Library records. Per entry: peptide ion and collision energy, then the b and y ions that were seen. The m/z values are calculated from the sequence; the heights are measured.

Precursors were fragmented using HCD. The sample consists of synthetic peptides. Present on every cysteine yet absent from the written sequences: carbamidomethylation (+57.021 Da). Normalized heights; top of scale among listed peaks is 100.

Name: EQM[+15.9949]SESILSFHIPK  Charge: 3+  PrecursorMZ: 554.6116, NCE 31
147.113 = 16 = y1
244.166 = 100 = y2
247.658 = 6 = y4++
258.108 = 12 = b2
321.192 = 8 = y5++
357.250 = 24 = y3
364.708 = 23 = y6++
405.144 = 6 = b3
421.250 = 38 = y7++
477.792 = 7 = y8++
492.176 = 2 = b4
494.309 = 13 = y4
521.308 = 27 = y9++
585.830 = 14 = y10++
621.218 = 3 = b5
629.346 = 35 = y11++
641.377 = 22 = y5
702.863 = 18 = y12++
708.250 = 13 = b6
728.409 = 99 = y6
758.361 = 2 = b13++
821.335 = 3 = b7
841.493 = 77 = y7
954.577 = 10 = y8
1041.609 = 16 = y9

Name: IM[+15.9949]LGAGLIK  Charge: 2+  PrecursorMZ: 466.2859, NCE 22
147.113 = 12 = y1
260.197 = 7 = y2
261.127 = 97 = b2
336.226 = 1 = y7++
373.281 = 1 = y3
374.211 = 16 = b3
409.744 = 38 = y8++
430.302 = 4 = y4
431.232 = 2 = b4
501.340 = 4 = y5
502.269 = 1 = b5
558.361 = 37 = y6
559.291 = 1 = b6
671.445 = 100 = y7
785.459 = 3 = b8
818.480 = 24 = y8

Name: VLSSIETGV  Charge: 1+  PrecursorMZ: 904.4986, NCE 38
118.086 = 5 = y1
175.108 = 17 = y2
213.160 = 100 = b2
276.155 = 11 = y3
300.192 = 19 = b3
387.224 = 10 = b4
405.198 = 1 = y4
629.350 = 1 = b6

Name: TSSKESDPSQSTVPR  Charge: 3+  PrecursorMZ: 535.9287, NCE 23
175.119 = 1 = y1
189.087 = 14 = b2
236.648 = 1 = y4++
272.172 = 19 = y2
276.119 = 1 = b3
280.164 = 4 = y5++
344.193 = 22 = y6++
368.161 = 4 = b7++
371.240 = 14 = y3
387.709 = 1 = y7++
404.214 = 1 = b4
416.688 = 19 = b8++
436.235 = 35 = y8++
460.204 = 28 = b9++
472.288 = 33 = y4
493.749 = 2 = y9++
533.257 = 2 = b5
537.265 = 1 = y10++
559.320 = 100 = y5
567.749 = 20 = b11++
601.786 = 1 = y11++
618.273 = 2 = b12++
620.289 = 4 = b6
665.833 = 1 = y12++
667.807 = 2 = b13++
687.378 = 30 = y6
709.350 = 18 = y13++
735.316 = 37 = b7
752.866 = 4 = y14++
774.410 = 6 = y7
832.368 = 2 = b8
871.463 = 2 = y8
919.400 = 16 = b9
1047.459 = 2 = b10
1134.491 = 1 = b11
1235.539 = 1 = b12

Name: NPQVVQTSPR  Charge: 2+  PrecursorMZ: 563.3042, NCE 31
175.119 = 3 = y1
212.103 = 8 = b2
272.172 = 10 = y2
294.659 = 2 = y5++
340.162 = 29 = b3
344.193 = 3 = y6++
359.204 = 15 = y3
439.230 = 12 = b4
457.756 = 2 = y8++
460.251 = 29 = y4
506.283 = 55 = y9++
588.310 = 54 = y5
666.357 = 1 = b6
687.378 = 100 = y6
767.405 = 1 = b7
786.447 = 82 = y7
914.505 = 27 = y8
1011.558 = 1 = y9

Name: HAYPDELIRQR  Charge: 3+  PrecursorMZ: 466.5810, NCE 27
175.119 = 14 = y1
209.103 = 32 = b2
343.227 = 8 = y5++
372.167 = 9 = b3
407.748 = 37 = y6++
465.262 = 3 = y7++
470.232 = 3 = b8++
513.788 = 28 = y8++
584.246 = 11 = b5
595.320 = 84 = y9++
630.838 = 100 = y10++
713.289 = 3 = b6

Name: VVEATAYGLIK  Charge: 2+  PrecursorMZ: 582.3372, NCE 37
147.113 = 22 = y1
199.144 = 100 = b2
260.197 = 34 = y2
297.186 = 1 = y5++
328.187 = 17 = b3
373.281 = 16 = y3
399.224 = 3 = b4
430.302 = 59 = y4
483.269 = 1 = y9++
571.309 = 1 = b6
593.366 = 50 = y5
664.403 = 30 = y6
765.451 = 34 = y7
836.488 = 40 = y8
965.530 = 58 = y9
1064.599 = 7 = y10

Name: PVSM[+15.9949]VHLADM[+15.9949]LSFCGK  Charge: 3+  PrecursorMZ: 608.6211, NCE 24
147.113 = 9 = y1
197.128 = 30 = b2
204.134 = 8 = y2
334.165 = 18 = b6++
364.165 = 7 = y3
390.707 = 16 = b7++
426.226 = 14 = b8++
483.739 = 18 = b9++
511.233 = 6 = y4
530.264 = 4 = b5
557.257 = 15 = b10++
598.265 = 19 = y5
613.799 = 7 = b11++
647.800 = 7 = y11++
657.315 = 4 = b12++
667.323 = 8 = b6
711.349 = 10 = y6
770.852 = 4 = y13++
814.367 = 100 = y14++
858.385 = 7 = y7
863.902 = 23 = y15++
973.412 = 10 = y8
1044.449 = 12 = y9
1157.533 = 4 = y10

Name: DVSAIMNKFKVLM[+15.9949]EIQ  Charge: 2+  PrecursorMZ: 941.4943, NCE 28
147.076 = 100 = y1
215.103 = 20 = b2
260.160 = 25 = y2
302.135 = 9 = b3
373.172 = 39 = b4
486.256 = 20 = b5
747.396 = 27 = b13++
748.391 = 21 = y6
790.931 = 12 = y13++
811.918 = 37 = b14++
868.460 = 60 = b15++
883.981 = 16 = y15++
1006.503 = 15 = b9
1023.554 = 13 = y8
1233.666 = 9 = b11

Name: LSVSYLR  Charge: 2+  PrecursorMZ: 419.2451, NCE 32
175.119 = 33 = y1
201.123 = 25 = b2
288.203 = 5 = y2
451.266 = 13 = y3
538.298 = 77 = y4
637.367 = 71 = y5
724.399 = 100 = y6

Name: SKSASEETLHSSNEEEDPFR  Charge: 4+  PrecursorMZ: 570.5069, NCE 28
175.119 = 11 = y1
210.124 = 21 = y3++
216.134 = 13 = b2
267.637 = 6 = y4++
295.643 = 1 = b6++
322.187 = 8 = y2
360.164 = 2 = b7++
374.203 = 2 = b4
410.688 = 1 = b8++
419.240 = 100 = y3
534.267 = 37 = y4
535.759 = 4 = b10++
579.275 = 5 = b11++
590.278 = 6 = b6
622.791 = 5 = b12++
663.310 = 56 = y5
679.813 = 36 = b13++
719.321 = 5 = b7
730.326 = 9 = y12++
744.334 = 56 = b14++
792.352 = 13 = y6
808.855 = 23 = b15++
873.377 = 5 = b16++
1070.511 = 2 = b10